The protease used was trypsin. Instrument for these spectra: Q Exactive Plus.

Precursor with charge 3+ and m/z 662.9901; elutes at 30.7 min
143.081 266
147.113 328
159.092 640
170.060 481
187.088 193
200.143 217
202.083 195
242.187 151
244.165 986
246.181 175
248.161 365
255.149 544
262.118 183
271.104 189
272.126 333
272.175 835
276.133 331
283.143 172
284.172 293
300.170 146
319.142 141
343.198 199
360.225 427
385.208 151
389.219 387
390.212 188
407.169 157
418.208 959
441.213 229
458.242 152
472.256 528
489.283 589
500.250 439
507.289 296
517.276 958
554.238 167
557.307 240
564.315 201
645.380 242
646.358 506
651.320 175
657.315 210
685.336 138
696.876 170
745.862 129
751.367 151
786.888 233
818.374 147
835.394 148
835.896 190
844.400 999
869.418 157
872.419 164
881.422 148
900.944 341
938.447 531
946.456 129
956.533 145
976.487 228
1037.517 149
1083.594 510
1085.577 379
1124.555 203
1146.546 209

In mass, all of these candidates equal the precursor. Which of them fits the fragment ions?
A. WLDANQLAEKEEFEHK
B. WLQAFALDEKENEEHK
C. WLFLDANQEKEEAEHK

Answer: A (WLDANQLAEKEEFEHK). Count of matched b and y ions: 10 for A, 5 for B and 6 for C.

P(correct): 99%
Annotated peaks: 147.113 [y1], 159.092 [imm W], 272.175 [a2], 284.172 [y2], 300.170 [b2], 657.315 [p-NH3(3+)], 685.336 [y11-H2O(2+)], 751.367 [y12(2+)], 786.888 [y13(2+)], 818.374 [y6], 835.394 [y14-H2O(2+)], 835.896 [y14-H2O(2+) M+1], 844.400 [y14(2+)], 900.944 [y15(2+)], 946.456 [y7], 1146.546 [y9]